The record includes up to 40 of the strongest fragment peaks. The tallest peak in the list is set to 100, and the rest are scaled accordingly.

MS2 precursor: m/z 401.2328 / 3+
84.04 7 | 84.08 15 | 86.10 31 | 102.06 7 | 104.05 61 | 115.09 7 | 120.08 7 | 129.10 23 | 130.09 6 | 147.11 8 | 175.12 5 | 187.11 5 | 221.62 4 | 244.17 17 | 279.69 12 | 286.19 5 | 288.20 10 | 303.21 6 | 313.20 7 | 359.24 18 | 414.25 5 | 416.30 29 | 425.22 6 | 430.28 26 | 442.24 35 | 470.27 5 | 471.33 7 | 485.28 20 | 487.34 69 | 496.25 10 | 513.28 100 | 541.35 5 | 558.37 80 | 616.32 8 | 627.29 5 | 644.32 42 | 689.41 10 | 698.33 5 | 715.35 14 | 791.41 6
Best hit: [+43.0058]-LREAMAALRK
Confidence: confident
Other candidates: none found
Modified residues: carbamylation on the N-terminus; Chemical formula: C50H92N18O14S; Calculated mass: 1200.6761 Da; Precursor error: +0.4 ppm; Share of listed intensity explained: 87%; Bonds covered: 8 of 9; Species: Homo sapiens
Marked peaks: 147.11: y(1) | 303.21: y(2) | 416.30: y(3) | 487.34: y(4) | 244.17: y(4)++ | 558.37: y(5) | 279.69: y(5)++ | 689.41: y(6) | 313.20: b(2) | 442.24: b(3) | 221.62: b(3)++ | 513.28: b(4) | 644.32: b(5) | 715.35: b(6) | 130.09: y(1)-NH3 | 286.19: y(2)-NH3 | 541.35: y(5)-NH3 | 425.22: b(3)-NH3 | 496.25: b(4)-NH3 | 627.29: b(5)-NH3 | 698.33: b(6)-NH3 | 129.10: a(1) | 414.25: a(3) | 485.28: a(4) | 616.32: a(5) | 84.04: immonium E-H2O | 84.08: immonium K-NH3 | 86.10: immonium L/I | 102.06: immonium E | 104.05: immonium M

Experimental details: Sample from Homo sapiens. Digestion enzyme: trypsin. The method of fragmentation was HCD.